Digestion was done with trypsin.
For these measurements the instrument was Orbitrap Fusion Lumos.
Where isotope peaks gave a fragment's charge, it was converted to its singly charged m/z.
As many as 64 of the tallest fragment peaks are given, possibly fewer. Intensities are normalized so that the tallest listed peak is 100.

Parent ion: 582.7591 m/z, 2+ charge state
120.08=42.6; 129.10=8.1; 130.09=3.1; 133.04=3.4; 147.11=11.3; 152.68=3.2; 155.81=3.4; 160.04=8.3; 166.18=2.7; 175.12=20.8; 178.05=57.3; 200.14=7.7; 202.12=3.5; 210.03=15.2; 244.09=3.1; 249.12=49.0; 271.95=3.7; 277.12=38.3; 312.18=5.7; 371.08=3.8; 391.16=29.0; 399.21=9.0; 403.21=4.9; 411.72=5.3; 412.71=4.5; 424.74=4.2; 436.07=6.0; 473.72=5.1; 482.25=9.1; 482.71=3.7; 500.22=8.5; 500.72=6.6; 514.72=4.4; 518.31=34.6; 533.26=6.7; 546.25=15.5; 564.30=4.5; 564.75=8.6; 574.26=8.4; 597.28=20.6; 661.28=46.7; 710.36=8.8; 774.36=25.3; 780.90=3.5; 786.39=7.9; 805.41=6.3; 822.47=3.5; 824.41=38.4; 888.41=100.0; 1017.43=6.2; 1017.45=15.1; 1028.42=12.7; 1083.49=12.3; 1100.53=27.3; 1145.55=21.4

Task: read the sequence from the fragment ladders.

In neutral form, the 2+ precursor at m/z 582.7591 has a mass of 1163.504 Da.

y ladder, starting at 19.018 for water plus a proton, read from the C-terminus:
y1 175.12: +156.10 = R
y2 312.18: +137.06 = H
y3 399.21: +87.03 = S
y4 546.25: +147.04 = M(+15.99)
y5 661.28: +115.03 = D
y6 774.36: +113.08 = L/I
y7 888.41: +114.05 = N
y8 1017.43: +129.02 = E
Spacing between the final y ion and MH+: 147.08 = F

b ladder from the N-terminus, baseline proton = 1.007:
b2 277.12: +276.11 = a gap that could be E + F
b3 391.16: +114.04 = N

Calculated mass 1163.503 Da; matched peptide FENLDM[Oxidation]SHR. The mass differences alone cannot distinguish L from I.

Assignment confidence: 99%
Interpreted peaks: 120.08 = imm(F), 175.12 = y(1), 244.09 = internal EN, 249.12 = a(2), 277.12 = b(2), 312.18 = y(2), 391.16 = b(3), 399.21 = y(3), 482.25 = y(4)-CH4SO, 500.22 = y(8)-H2O++, 500.72 = y(8)-NH3++, 546.25 = y(4), 574.26 = p-NH3++, 597.28 = y(5)-CH4SO, 661.28 = y(5), 710.36 = y(6)-CH4SO, 774.36 = y(6), 824.41 = y(7)-CH4SO, 888.41 = y(7), 1017.43 = y(8)